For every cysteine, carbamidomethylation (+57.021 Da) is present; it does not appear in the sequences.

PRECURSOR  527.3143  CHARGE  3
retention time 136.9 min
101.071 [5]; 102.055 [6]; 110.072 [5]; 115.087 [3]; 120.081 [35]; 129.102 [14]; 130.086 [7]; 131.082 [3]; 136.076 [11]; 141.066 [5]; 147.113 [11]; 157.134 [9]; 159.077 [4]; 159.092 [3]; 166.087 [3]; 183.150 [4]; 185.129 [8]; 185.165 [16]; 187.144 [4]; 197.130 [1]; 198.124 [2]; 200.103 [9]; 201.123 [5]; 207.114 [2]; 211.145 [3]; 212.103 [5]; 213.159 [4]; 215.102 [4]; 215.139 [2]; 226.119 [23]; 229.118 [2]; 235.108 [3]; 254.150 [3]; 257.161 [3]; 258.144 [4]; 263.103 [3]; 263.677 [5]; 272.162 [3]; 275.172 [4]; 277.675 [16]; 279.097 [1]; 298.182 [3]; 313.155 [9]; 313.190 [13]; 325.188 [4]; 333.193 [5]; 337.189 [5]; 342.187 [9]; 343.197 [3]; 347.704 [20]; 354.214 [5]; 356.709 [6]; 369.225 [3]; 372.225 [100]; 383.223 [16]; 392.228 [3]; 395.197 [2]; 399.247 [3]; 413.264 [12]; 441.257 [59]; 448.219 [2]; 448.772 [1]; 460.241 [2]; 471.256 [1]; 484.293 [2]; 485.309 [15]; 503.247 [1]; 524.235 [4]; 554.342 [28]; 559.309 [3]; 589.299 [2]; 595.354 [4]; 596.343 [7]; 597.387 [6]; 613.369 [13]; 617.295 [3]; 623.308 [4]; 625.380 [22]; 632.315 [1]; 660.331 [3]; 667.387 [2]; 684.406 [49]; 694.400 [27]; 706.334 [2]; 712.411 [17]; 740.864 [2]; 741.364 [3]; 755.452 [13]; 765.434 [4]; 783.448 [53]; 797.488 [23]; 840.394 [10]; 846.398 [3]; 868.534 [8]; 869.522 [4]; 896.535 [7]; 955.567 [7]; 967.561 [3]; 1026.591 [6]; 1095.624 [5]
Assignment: RANVIASALAQIPQK
Est. probability: 99%
Source protein: UDP-glucuronosyltransferase 2B7 (UGT2B7, P16662) | Position in protein: 320-334 | Observed mass: 1578.921 Da
Fragment ions: 147.113 y(1), 275.172 y(2), 372.225 y(3), 485.309 y(4), 613.369 y(5), 684.406 y(6), 797.488 y(7), 399.247 y(7)^2+, 868.534 y(8), 955.567 y(9), 1026.591 y(10), 342.187 b(3), 441.257 b(4), 554.342 b(5), 277.675 b(5)^2+, 625.380 b(6), 313.190 b(6)^2+, 712.411 b(7), 356.709 b(7)^2+, 783.448 b(8), 392.228 b(8)^2+, 896.535 b(9), 448.772 b(9)^2+, 967.561 b(10), 484.293 b(10)^2+, 1095.624 b(11), 129.102 y(1)-H2O, 130.086 y(1)-NH3, 257.161 y(2)-H2O, 258.144 y(2)-NH3, 354.214 y(3)-H2O, 596.343 y(5)-NH3, 694.400 b(7)-H2O, 347.704 b(7)-H2O^2+, 765.434 b(8)-H2O, 383.223 b(8)-H2O^2+, 413.264 a(4), 597.387 a(6), 755.452 a(8), 131.082 int(AS-CO), 141.066 int(AS-H2O), 157.134 int(IA-CO), 159.077 int(AS), 183.150 int(IP-CO), 185.129 int(IA), 185.165 int(VI-CO), 198.124 int(PQ-CO), 200.103 int(AQ), 211.145 int(IP), 213.159 int(VI), 226.119 int(PQ), 254.150 int(IAS-H2O), 272.162 int(IAS), 343.197 int(IASA), 101.071 Imm-Q

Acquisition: Sampled organism(s): Homo sapiens. Sample details: method: Q Exactive, LC-MS/MS. Ion dissociation was performed by HCD.